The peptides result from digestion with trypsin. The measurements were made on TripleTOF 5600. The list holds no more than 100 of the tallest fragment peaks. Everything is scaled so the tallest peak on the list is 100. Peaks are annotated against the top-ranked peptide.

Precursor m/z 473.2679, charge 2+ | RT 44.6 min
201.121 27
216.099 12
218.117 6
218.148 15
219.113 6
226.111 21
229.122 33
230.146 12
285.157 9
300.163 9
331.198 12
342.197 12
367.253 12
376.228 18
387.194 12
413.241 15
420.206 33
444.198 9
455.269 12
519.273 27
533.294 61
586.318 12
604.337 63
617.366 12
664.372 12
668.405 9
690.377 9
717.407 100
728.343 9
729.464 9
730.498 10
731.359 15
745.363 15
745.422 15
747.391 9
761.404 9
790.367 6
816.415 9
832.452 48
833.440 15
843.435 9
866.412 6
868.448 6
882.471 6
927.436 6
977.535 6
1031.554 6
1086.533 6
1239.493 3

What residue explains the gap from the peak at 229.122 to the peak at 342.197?
The separation is 113.075, consistent with leucine or isoleucine (L/I) at residue mass 113.084.

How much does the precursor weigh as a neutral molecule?
That works out to 944.521 Da: (m/z − 1.00728) × 2.

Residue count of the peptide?
Residue count: 9.

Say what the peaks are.
- y(2)+ +AK, 218.148
- y(4)+ +SD, 420.206
- y(5)+ +L, 533.294
- y(6)+ +A, 604.337
- y(7)+ +L, 717.407
- y(8)+ +D, 832.452
- b(2)+ +LD, 229.122
- b(3)+ +L, 342.197
- b(4)+ +A, 413.241
- y(6)-H2O+, 586.318
- a(2)+, 201.121

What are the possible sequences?
LDLALSDAK, probability 0.99

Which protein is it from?
3'-phosphoadenosine 5'-phosphosulfate synthase 2b (papss2b, A0A8C7PVX1), residues 247 to 255.

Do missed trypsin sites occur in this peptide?
None present.